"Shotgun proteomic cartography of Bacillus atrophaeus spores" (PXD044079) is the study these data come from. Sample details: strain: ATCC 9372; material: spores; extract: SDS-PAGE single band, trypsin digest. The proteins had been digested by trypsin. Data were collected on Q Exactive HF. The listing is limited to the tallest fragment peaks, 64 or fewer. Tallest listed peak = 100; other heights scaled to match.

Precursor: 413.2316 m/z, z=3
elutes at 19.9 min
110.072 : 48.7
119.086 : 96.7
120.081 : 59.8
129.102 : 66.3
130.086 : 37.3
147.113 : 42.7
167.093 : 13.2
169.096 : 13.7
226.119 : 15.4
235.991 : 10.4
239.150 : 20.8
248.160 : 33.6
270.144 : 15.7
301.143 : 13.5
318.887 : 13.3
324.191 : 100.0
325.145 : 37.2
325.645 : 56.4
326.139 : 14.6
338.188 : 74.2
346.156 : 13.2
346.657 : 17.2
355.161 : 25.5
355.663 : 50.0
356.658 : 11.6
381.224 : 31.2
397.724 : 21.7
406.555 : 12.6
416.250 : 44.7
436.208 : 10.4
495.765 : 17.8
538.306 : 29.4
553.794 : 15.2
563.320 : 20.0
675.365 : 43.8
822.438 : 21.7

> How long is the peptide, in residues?
A total of 11 residues.

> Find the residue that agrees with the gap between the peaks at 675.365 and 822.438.
The two peaks differ by 147.073; this matches phenylalanine (F), residue mass 147.068.

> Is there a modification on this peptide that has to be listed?
No modification to report.

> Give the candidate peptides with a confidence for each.
- VRPQGHFPATK	firm

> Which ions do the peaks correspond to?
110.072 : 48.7 immonium H
119.086 : 96.7 unassigned
120.081 : 59.8 b2-NH3++
129.102 : 66.3 y1-H2O
130.086 : 37.3 y1-NH3
147.113 : 42.7 y1
167.093 : 13.2 unassigned
169.096 : 13.7 int PA
226.119 : 15.4 int PQ
235.991 : 10.4 unassigned
239.150 : 20.8 b2-NH3
248.160 : 33.6 y2
270.144 : 15.7 int PAT
301.143 : 13.5 unassigned
318.887 : 13.3 unassigned
324.191 : 100.0 unassigned
325.145 : 37.2 unassigned
325.645 : 56.4 unassigned
326.139 : 14.6 unassigned
338.188 : 74.2 b6++
346.156 : 13.2 unassigned
346.657 : 17.2 unassigned
355.161 : 25.5 unassigned
355.663 : 50.0 unassigned
356.658 : 11.6 unassigned
381.224 : 31.2 unassigned
397.724 : 21.7 unassigned
406.555 : 12.6 unassigned
416.250 : 44.7 y4
436.208 : 10.4 unassigned
495.765 : 17.8 b9++
538.306 : 29.4 b5
553.794 : 15.2 unassigned
563.320 : 20.0 y5
675.365 : 43.8 b6
822.438 : 21.7 b7

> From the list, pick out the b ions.
b5, b6, b7 and b9.

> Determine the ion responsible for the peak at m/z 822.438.
The annotation at m/z 822.438 is b7, which stands for the first 7 residues (VRPQGHF), charge 1+.